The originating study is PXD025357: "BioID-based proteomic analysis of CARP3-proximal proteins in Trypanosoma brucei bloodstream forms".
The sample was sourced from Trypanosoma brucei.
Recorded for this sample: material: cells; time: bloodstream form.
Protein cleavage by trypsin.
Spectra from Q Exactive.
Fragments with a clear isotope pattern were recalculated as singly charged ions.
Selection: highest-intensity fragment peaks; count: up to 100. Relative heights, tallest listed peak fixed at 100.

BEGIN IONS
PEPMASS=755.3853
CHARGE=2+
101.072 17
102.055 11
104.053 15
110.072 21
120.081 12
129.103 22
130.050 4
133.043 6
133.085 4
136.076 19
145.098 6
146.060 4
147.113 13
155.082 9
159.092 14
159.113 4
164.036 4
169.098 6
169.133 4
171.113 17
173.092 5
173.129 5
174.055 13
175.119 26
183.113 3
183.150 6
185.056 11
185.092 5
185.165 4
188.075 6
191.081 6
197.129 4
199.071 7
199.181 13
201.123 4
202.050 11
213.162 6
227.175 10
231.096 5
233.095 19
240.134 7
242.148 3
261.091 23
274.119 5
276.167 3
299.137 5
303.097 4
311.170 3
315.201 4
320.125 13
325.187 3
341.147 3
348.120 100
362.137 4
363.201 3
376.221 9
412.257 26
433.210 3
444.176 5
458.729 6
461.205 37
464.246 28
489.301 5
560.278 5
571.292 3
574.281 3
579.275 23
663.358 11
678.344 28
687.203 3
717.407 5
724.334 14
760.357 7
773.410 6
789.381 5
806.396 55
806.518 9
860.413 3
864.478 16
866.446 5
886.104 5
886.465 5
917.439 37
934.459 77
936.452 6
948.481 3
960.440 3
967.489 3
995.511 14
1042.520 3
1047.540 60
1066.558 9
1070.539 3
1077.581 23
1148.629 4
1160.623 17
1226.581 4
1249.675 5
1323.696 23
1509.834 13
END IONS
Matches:
  METAGK(fo)FEVLTQK (low)
Precursor neutral mass: 1508.756 Da
Assignments: 147.113 y1 +K; 376.221 y3 +TQ; 489.301 y4 +L; 717.407 y6 +EV; 864.478 y7 +F; 1077.581 y9 +GK(fo); 1148.629 y10 +A; 1249.675 y11 +T; 261.091 b2 +ME; 362.137 b3 +T; 129.103 y1-H2O; 233.095 a2; 101.072 imm(Q); 102.055 imm(E); 104.053 imm(M); 120.081 imm(F)